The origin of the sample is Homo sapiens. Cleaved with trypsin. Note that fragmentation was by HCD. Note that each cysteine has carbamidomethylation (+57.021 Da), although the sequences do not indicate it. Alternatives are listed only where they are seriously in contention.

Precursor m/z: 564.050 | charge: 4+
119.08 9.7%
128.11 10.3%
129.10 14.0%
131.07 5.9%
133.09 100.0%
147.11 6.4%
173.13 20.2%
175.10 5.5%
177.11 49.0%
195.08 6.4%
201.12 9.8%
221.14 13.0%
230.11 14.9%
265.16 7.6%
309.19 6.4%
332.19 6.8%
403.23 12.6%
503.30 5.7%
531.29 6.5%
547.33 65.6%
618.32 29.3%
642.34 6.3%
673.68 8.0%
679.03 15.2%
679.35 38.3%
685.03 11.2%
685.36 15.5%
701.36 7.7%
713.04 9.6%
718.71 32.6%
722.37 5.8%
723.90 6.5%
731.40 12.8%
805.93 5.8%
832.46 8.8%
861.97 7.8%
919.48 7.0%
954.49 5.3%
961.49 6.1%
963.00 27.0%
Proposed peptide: VTQSDLYKKTQETLSQAGQK [99%]
Modifications: none
Elemental formula: C96H161N27O35
Calculated mass: 2252.1648 Da
Protein match: Tumor protein D54 (TPD52L2, O43399)
Position in protein: 120-139
Residues the ladder does not order: L6-Y7, K8-Q11, G18-Q19
Ions assigned: [(147.11, "y1 +K"), (332.19, "y3 +GQ"), (403.23, "y4 +A"), (531.29, "y5 +Q"), (618.32, "y6 +S"), (731.40, "y7 +L"), (832.46, "y8 +T"), (961.49, "y9 +E"), (723.90, "y13++"), (861.97, "y15++ +LY"), (919.48, "y16++ +D"), (963.00, "y17++ +S"), (642.34, "y17+++"), (685.03, "y18+++ +Q"), (718.71, "y19+++ +T"), (201.12, "b2 +VT"), (129.10, "y1-H2O"), (954.49, "y17-NH3++"), (173.13, "a2"), (685.36, "y18+++ iso1")]